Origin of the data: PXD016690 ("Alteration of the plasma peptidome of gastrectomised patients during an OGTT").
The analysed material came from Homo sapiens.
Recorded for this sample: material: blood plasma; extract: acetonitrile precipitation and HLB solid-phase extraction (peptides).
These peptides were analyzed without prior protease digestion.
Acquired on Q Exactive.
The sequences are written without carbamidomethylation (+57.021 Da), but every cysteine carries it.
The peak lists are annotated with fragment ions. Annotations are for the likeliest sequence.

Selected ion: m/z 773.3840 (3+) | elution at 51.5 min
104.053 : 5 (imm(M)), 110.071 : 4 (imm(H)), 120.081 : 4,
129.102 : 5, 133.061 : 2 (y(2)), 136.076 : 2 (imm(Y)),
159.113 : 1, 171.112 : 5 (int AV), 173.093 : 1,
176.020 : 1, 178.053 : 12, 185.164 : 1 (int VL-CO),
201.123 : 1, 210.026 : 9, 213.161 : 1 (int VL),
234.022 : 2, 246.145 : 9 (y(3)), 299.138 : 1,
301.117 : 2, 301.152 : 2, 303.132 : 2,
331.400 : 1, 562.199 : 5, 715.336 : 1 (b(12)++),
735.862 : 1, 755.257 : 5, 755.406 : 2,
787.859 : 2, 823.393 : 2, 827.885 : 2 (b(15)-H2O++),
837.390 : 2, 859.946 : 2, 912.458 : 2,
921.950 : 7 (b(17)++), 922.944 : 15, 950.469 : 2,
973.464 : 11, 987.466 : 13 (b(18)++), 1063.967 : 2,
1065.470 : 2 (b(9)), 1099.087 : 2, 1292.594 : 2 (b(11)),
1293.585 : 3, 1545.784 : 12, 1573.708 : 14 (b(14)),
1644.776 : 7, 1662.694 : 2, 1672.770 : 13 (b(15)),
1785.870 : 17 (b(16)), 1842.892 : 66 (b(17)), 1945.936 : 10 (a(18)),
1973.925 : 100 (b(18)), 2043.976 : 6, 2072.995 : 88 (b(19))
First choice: YTGERCQAVQVHGSVLGMVIGG
Probability correct: 90%
Modifications: only the fixed ones
Matched intensity: 74%
Cleavages seen: 10 of 21
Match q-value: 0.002
Organism: Homo sapiens
Observed mass: 2317.130 Da
Residues whose order the peaks leave open: Y1-V9, Q10-V11, G13-S14